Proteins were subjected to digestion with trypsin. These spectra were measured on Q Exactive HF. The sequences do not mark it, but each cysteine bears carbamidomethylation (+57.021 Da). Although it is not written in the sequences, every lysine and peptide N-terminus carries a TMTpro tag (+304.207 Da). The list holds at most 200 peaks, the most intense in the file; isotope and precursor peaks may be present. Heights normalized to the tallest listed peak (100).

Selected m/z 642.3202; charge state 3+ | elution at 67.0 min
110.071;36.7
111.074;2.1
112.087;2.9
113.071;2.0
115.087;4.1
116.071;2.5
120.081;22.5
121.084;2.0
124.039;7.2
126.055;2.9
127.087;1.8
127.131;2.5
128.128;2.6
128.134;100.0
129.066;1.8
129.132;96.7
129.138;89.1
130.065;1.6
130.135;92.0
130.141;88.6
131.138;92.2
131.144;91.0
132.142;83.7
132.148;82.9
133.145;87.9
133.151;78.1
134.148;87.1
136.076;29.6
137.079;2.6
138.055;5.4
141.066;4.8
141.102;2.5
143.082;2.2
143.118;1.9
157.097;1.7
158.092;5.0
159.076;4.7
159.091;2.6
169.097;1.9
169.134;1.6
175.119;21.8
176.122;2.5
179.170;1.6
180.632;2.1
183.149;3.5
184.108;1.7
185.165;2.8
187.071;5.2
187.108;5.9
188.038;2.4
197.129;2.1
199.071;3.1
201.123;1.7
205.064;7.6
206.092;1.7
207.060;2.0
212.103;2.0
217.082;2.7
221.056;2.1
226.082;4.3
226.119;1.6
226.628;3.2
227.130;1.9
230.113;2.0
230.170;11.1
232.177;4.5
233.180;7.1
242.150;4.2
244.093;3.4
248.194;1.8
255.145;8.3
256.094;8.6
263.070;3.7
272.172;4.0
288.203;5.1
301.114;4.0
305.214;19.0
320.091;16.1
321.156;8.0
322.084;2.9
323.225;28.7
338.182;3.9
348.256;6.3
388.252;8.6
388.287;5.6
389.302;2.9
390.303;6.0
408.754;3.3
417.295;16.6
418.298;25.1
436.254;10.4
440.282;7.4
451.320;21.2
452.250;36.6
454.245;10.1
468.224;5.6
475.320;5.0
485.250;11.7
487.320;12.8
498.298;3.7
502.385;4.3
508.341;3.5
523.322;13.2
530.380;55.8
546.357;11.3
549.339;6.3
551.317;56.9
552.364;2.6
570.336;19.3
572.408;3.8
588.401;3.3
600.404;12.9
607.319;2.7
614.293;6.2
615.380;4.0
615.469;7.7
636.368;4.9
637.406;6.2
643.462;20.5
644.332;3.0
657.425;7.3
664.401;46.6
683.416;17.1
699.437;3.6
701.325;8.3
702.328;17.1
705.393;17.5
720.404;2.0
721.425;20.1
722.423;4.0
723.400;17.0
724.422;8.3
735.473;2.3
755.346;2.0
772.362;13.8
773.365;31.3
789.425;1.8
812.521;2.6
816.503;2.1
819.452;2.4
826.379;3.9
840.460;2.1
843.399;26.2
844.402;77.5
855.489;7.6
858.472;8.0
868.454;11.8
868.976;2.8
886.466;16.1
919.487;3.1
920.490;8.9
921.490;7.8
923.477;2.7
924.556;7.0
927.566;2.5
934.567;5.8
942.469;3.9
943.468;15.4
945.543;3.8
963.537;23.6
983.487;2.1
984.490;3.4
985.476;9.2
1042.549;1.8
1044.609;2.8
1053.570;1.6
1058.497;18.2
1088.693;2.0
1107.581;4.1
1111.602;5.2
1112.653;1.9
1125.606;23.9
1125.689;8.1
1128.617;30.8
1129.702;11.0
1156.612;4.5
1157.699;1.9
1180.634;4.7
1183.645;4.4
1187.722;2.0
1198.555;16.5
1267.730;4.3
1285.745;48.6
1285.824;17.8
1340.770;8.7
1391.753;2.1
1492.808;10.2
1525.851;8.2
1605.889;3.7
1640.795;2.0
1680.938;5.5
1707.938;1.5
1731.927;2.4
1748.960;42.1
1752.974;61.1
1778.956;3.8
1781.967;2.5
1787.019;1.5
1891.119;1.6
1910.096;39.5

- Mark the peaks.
  112.087 immonium R-NH3, 120.081 immonium F, 121.084 immonium F 13C, 127.131 reporter ion, 128.128 reporter ion, 128.134 reporter ion, 129.132 reporter ion, 129.138 reporter ion, 130.135 reporter ion, 130.141 reporter ion, 131.138 reporter ion, 131.144 reporter ion, 132.142 reporter ion, 132.148 reporter ion, 133.145 reporter ion, 133.151 reporter ion, 134.148 reporter ion, 136.076 immonium Y, 137.079 immonium Y 13C, 158.092 y1-NH3, 175.119 y1, 176.122 y1 13C, 212.103 internal AAS-H2O, 230.113 internal AAS, 242.150 internal VAA, 305.214 whole tag, 320.091 internal GM[+15.9949]D, 321.156 y2-NH3, 338.182 y2, 452.250 b1, 468.224 y3-NH3, 485.250 y3, 487.320 b2-CH4SO, 523.322 a2, 551.317 b2, 600.404 b3-CH4SO, 614.293 y4, 657.425 b4-CH4SO, 664.401 b3, 701.325 y5, 721.425 b4, 722.423 b4 13C, 772.362 y6, 826.379 y7-NH3, 840.460 a5, 843.399 y7, 868.454 b5, 919.487 b6-CH4SO, 942.469 y8, 983.487 b6

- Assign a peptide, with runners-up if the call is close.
  - M[+15.9949]VIGM[+15.9949]DVAASEFYR, 99%

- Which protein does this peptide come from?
  Gamma-enolase (Eno2, P07323), residues 240 to 253.